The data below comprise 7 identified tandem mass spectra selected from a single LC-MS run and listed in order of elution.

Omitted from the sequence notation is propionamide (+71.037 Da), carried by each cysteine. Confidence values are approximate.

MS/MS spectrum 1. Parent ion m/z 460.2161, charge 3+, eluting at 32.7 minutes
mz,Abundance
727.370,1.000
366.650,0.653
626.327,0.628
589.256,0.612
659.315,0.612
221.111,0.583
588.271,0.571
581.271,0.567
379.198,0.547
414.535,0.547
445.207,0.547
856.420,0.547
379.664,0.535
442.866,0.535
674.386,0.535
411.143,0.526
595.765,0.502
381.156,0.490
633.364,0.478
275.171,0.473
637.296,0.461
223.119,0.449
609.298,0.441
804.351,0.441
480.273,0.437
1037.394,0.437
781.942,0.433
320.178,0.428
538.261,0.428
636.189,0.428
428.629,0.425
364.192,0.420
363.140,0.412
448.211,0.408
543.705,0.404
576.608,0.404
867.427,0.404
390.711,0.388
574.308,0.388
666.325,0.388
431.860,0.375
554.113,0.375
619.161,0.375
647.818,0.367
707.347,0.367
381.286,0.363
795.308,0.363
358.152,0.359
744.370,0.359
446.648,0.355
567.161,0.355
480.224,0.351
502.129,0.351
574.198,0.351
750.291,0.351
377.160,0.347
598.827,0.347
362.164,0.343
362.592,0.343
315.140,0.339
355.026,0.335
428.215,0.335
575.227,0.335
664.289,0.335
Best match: M[Oxidation]FDLETNEHVK 0.90
Calculated mass: 1377.6235 Da
Share of listed intensity explained: 11%
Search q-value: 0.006
From protein: A-type potassium channel modulatory protein DPP6 (DPP6, P42658)
Residues the ladder does not order: M1-L4, N7-K11
Identified fragments: y(6)^2 = 364.192, y(5)-17 = 609.298, y(5) = 626.327, y(6) = 727.370, y(7) = 856.420

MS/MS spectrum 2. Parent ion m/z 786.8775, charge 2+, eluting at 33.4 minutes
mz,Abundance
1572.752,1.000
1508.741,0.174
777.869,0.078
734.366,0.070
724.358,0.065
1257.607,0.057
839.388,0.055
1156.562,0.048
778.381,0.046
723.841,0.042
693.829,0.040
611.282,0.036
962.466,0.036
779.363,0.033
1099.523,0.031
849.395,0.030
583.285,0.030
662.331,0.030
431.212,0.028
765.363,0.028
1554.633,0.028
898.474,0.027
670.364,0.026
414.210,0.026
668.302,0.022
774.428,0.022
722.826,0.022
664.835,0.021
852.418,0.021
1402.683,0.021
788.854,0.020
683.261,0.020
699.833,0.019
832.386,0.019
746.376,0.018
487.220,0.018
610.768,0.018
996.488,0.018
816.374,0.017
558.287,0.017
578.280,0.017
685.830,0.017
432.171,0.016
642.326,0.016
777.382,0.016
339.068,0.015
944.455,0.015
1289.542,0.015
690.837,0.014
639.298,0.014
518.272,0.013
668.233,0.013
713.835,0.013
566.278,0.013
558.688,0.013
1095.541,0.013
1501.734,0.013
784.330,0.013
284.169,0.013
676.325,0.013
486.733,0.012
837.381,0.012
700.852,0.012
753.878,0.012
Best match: SVETGHLDGVFM[Oxidation]HK 0.99
Calculated mass: 1571.7402 Da
Share of listed intensity explained: 63%
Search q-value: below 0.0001
Residues the ladder does not order: S1-V2, G9-V10
Identified fragments: y(2) = 284.169, y(3) = 431.212, internal FM[Oxidation]H = 432.171, y(4) = 578.280, a(6) = 583.285, b(6) = 611.282, y(6)-64 = 670.364, y(12)^2 = 693.829, b(13)^2 = 713.835, b(7) = 724.358, y(6) = 734.366, p-18^2 = 777.869, b(8) = 839.388, y(7) = 849.395, y(8)-18 = 944.455, y(8) = 962.466, y(9) = 1099.523, y(10) = 1156.562, y(11) = 1257.607, p = 1572.752

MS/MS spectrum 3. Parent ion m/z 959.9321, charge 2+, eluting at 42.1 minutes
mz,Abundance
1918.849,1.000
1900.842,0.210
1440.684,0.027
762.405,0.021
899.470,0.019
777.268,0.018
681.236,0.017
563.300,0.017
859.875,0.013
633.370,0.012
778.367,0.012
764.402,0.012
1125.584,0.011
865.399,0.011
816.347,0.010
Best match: EAYDSDNPQHEEMLLK 0.90
Calculated mass: 1917.8415 Da
Share of listed intensity explained: 81%
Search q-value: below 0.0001
From protein: ELMO domain-containing protein 1 (ELMOD1, Q8N336)
Residues the ladder does not order: E1-A2, S5-D6, N7-Q9, E12-K16
Identified fragments: y(5) = 633.370, b(6) = 681.236, y(6) = 762.405, b(7)-18 = 777.268, y(13)^2 = 778.367, y(14)^2 = 859.875, y(7) = 899.470, y(12) = 1440.684, p = 1918.849

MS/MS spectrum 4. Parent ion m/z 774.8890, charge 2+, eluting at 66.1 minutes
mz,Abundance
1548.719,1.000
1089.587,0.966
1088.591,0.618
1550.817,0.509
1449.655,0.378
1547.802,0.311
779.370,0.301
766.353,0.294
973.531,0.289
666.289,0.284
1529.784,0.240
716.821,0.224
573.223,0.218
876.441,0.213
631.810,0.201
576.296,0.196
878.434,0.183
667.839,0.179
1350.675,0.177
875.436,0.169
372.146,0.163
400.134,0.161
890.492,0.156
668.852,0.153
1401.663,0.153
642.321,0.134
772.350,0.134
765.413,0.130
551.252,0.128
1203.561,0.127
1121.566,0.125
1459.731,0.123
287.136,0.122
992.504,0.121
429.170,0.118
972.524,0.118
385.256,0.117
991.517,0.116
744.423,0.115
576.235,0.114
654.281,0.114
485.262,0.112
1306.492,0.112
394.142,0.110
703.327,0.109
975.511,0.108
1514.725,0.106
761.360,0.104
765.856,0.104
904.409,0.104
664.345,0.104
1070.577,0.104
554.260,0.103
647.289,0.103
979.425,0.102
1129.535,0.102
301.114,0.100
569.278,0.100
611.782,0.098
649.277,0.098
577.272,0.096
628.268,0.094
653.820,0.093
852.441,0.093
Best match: AQSCPTFLCALPR 0.90
Calculated mass: 1547.7589 Da
Share of listed intensity explained: 13%
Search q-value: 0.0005
From protein: ATP synthase mitochondrial F1 complex assembly factor 1 (ATPAF1, Q5TC12)
Residues the ladder does not order: A1-S3, P5-T6, F7-A10, L11-R13
Identified fragments: b(3) = 287.136, y(3) = 385.256, y(7) = 890.492, y(8)-18 = 973.531, y(9)-18 = 1070.577, y(9) = 1088.591, y(12)-18 = 1459.731

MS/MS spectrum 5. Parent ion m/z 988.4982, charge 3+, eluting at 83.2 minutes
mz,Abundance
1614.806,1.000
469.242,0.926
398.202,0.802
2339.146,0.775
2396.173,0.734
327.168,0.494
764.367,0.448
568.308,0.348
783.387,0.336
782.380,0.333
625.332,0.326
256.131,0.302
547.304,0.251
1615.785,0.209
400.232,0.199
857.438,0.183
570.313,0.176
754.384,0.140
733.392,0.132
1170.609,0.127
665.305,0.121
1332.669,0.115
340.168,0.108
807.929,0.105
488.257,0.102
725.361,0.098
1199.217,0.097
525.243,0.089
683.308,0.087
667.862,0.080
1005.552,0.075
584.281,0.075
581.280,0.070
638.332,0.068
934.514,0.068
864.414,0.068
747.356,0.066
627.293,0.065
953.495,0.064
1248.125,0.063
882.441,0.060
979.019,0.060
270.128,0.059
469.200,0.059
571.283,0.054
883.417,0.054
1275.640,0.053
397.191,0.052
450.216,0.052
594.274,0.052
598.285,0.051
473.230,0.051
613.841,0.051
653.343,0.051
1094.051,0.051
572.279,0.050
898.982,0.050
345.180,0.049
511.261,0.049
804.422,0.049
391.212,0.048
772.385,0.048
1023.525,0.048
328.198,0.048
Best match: [Acetyl]-AAAAAAVGPGAGGAGSAVPGGAGPCATVSVFPGAR 0.90
Calculated mass: 2962.4719 Da
Share of listed intensity explained: 61%
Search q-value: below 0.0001
From protein: Histone-arginine methyltransferase CARM1 (CARM1, Q86X55)
Residues the ladder does not order: A1-A3, P9-A17, P19-A22, P24-V28, S29-V30, P32-R35
Identified fragments: b(3) = 256.131, b(4) = 327.168, b(5) = 398.202, y(4) = 400.232, b(6) = 469.242, y(5) = 547.304, b(7) = 568.308, y(11)-17^2 = 581.280, b(8) = 625.332, y(12)^2 = 638.332, y(7) = 733.392, y(18)^2 = 857.438, y(29)^2 = 1248.125, y(12) = 1275.640, y(13) = 1332.669, y(17) = 1614.806, y(27) = 2339.146, y(28) = 2396.173

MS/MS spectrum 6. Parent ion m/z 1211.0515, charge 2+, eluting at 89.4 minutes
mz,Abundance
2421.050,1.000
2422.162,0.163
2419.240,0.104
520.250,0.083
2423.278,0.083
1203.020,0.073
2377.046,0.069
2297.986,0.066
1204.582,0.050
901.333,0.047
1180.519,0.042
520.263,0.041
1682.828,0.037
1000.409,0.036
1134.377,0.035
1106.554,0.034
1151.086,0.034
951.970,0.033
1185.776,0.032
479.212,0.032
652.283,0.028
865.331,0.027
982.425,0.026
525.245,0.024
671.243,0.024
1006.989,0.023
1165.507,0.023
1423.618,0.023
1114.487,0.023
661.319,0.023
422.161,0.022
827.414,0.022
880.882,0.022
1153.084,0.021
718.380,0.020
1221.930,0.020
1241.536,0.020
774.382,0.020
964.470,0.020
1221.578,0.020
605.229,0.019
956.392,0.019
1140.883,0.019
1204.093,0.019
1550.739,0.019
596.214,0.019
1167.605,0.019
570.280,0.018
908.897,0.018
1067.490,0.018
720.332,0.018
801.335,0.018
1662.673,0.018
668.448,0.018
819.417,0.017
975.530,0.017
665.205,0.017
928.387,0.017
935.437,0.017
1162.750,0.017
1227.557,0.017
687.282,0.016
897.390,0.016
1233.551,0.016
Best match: EGYCFTEVLQNMCQIGSSNR 0.90
Calculated mass: 2420.0559 Da
Share of listed intensity explained: 43%
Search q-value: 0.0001
From protein: Fibrillin-1 (FBN1, P35555)
Residues the ladder does not order: E1-F5, T6-E7, L9-Q10, N11-M12, C13-I15, G16-R20
Identified fragments: y(5) = 520.250, b(5) = 671.243, b(7) = 901.333, y(8) = 935.437, b(8) = 1000.409, y(10) = 1180.519, b(10) = 1241.536, p = 2421.050

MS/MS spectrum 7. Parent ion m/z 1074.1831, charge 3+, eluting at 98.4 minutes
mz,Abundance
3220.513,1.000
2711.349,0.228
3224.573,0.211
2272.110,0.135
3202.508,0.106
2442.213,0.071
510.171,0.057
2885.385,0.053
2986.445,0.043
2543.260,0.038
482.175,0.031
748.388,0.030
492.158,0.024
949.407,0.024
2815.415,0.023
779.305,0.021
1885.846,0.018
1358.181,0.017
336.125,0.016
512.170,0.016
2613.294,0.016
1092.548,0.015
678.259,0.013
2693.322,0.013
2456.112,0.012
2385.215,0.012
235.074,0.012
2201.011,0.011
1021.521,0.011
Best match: SM[Oxidation]TCPATGIPEDMLTHIGSVASSVPLEDFK 0.90
Calculated mass: 3219.5138 Da
Share of listed intensity explained: 82%
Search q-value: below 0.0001
From protein: 2-oxoglutarate dehydrogenase-like, mitochondrial (OGDHL, Q9ULD0)
Residues the ladder does not order: S1-M2, P5-A6, P10-I17, G18-V20, S22-V24, P25-K30
Identified fragments: b(2) = 235.074, b(3) = 336.125, a(4) = 482.175, b(4)-18 = 492.158, b(4) = 510.171, b(6) = 678.259, y(6) = 748.388, b(7) = 779.305, b(9) = 949.407, y(9) = 1021.521, y(10) = 1092.548, b(17) = 1885.846, y(21) = 2272.110, y(22) = 2385.215, y(23) = 2442.213, y(24) = 2543.260, y(26)-18 = 2693.322, y(26) = 2711.349, y(27) = 2885.385, y(28) = 2986.445, p = 3220.513

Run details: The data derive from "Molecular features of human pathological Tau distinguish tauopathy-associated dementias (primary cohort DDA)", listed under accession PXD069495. The sample derives from Homo sapiens. Pathological Tau was isolated from post-mortem brains of people with different tauopathies (Alzheimer disease, familial AD, chronic traumatic encephalopathy, corticobasal degeneration, Pick's disease, progressive supranuclear palsy, dementia with Lewy bodies) and healthy controls to map disease-specific post-translational modifications. This subset holds data-dependent acquisition runs of sarkosyl-insoluble Tau fractions from Alzheimer disease and chronic traumatic encephalopathy cases. Recorded for this sample: material: cerebral cortex; clinical group: chronic traumatic encephalopathy; extract: sarkosyl-insoluble fraction. Protein cleavage by trypsin. Spectra from timsTOF Pro.